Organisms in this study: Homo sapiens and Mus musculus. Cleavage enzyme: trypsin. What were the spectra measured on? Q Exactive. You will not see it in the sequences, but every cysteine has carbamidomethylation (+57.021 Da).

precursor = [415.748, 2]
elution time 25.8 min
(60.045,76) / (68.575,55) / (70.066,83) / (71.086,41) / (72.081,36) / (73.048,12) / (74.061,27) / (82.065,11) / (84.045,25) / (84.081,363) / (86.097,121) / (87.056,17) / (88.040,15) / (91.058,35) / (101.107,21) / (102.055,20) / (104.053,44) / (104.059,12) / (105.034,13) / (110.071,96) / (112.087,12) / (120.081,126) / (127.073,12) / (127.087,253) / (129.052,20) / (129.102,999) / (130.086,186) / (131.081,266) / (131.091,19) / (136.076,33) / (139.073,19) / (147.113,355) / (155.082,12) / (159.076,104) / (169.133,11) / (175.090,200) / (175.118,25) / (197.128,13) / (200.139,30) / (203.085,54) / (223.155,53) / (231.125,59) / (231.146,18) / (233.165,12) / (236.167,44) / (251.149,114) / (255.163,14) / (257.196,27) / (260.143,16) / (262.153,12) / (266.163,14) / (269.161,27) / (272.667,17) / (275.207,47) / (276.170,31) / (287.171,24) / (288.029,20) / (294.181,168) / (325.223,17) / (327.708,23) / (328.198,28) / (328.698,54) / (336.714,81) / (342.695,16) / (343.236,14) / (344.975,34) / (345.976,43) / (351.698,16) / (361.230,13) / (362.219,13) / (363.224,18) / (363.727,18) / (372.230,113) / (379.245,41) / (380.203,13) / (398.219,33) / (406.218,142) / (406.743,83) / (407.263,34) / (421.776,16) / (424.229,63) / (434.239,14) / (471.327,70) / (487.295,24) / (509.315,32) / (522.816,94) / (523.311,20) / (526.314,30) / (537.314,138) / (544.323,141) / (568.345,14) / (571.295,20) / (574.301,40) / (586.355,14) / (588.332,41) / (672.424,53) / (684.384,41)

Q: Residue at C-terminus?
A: K (lysine).

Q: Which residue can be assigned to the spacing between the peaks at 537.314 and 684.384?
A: The peaks are 147.070 apart, matching phenylalanine (F) with residue mass 147.068.

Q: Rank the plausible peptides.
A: SAKHIFK
Posterior probability: 99%

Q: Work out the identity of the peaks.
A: y1-H2O (129.102) | imm. K-NH3 (84.081) | y1 (147.113) | a2 (131.081) | y1-NH3 (130.086) | y2 (294.181) | b4-H2O (406.218) | y4 (544.323) | b5 (537.314) | imm. F (120.081) | imm. L/I (86.097) | y6++ (372.230) | b2 (159.076) | imm. H (110.071) | parent-H2O++ (406.743) | y5++ (336.714) | a1 (60.045) | b4 (424.229) | y5 (672.424) | b6 (684.384) | int. KHI (379.245) | y3 (407.263) | int. HIF (398.219) | a5 (509.315) | y2-H2O (276.170) | y4-H2O (526.314) | y5-NH3++ (328.198) | b5++ (269.161) | b3 (287.171) | imm. K (101.107) | y1-NH3 isotope (131.091) | y4++ (272.667) | b6++ (342.695)

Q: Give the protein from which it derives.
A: Clustered mitochondria protein homolog (CLUH, O75153, Homo sapiens), residues 820 to 826 (other genes whose proteins hold it: 1).

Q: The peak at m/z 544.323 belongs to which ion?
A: The peak at m/z 544.323 is assigned to y4, which represents the last 4 residues (HIFK), charge 1+.